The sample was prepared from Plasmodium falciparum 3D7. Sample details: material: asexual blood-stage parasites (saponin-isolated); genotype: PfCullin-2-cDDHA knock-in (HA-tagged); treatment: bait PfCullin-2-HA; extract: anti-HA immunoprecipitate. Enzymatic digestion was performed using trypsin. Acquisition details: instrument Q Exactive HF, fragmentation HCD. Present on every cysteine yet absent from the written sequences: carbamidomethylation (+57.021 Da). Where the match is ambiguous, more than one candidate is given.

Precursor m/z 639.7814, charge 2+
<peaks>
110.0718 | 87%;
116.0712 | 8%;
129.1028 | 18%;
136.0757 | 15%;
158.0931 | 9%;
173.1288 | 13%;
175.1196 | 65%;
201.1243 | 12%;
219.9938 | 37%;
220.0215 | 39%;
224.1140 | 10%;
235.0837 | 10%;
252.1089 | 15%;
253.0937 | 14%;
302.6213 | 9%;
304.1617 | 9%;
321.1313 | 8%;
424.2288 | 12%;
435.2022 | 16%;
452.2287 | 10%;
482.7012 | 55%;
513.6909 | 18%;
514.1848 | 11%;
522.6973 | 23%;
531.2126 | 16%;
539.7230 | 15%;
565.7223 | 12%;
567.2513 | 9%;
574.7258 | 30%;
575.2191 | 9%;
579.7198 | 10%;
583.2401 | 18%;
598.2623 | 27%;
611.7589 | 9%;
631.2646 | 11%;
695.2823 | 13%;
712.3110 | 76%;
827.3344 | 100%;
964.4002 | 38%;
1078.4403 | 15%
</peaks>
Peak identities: 110.0718 (imm. H); 136.0757 (imm. Y); 158.0931 (y1-NH3); 173.1288 (a2); 175.1196 (y1); 201.1243 (b2); 224.1140 (internal-NH-CO); 252.1089 (internal-NH); 253.0937 (internal-HD); 304.1617 (y2); 424.2288 (a4); 435.2022 (y3); 452.2287 (b4); 482.7012 (y7++); 531.2126 (y8-NH3++); 539.7230 (y8++); 567.2513 (b5); 574.7258 (y9-NH3++); 583.2401 (y9++); 598.2623 (y4); 631.2646 (precursor-NH3++); 695.2823 (y5-NH3); 712.3110 (y5); 827.3344 (y6); 964.4002 (y7); 1078.4403 (y8)
Match: LSNHDNYMER
P(correct): 0.99
Lower-ranked matches: none close
Modifications: none
Precursor mass error: +1.8 ppm
Share of listed intensity explained: 76%
Source protein: Ubiquitin-like protein, putative (PF3D7_0922100, Q8I2T2)
Position in protein: 1100-1109
Protein's organism: Plasmodium falciparum